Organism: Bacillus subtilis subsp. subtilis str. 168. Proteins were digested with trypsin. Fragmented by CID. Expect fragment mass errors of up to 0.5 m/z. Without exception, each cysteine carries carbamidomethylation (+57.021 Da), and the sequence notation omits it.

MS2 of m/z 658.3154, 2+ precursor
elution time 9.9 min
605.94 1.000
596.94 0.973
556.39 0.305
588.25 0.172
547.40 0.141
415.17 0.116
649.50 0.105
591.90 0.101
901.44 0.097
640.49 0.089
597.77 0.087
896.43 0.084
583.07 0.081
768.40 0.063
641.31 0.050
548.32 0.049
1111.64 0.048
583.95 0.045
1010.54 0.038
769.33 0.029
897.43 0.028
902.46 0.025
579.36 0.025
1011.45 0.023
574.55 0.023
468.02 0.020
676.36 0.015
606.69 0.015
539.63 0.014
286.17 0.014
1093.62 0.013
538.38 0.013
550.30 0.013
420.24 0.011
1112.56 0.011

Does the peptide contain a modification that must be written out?
None.

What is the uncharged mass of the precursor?
Evaluating 2 × (m/z − 1.00728) gives 1314.616 Da.

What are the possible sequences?
REEPQQQNTVS (99%)

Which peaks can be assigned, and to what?
286.17 (b2) | 415.17 (b3) | 420.24 (y4) | 547.40 (b9-H2O^2) | 556.39 (b9^2) | 596.94 (b10-H2O^2) | 605.94 (b10^2) | 640.49 (b5) | 641.31 (b5+i) | 649.50 (p-H2O^2) | 768.40 (b6) | 769.33 (b6+i) | 896.43 (b7) | 897.43 (b7+i) | 901.44 (y8) | 902.46 (y8+i) | 1010.54 (b8) | 1011.45 (b8+i) | 1093.62 (b9-H2O) | 1111.64 (b9) | 1112.56 (b9+i)

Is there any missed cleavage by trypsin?
The peptide has 1, after R1.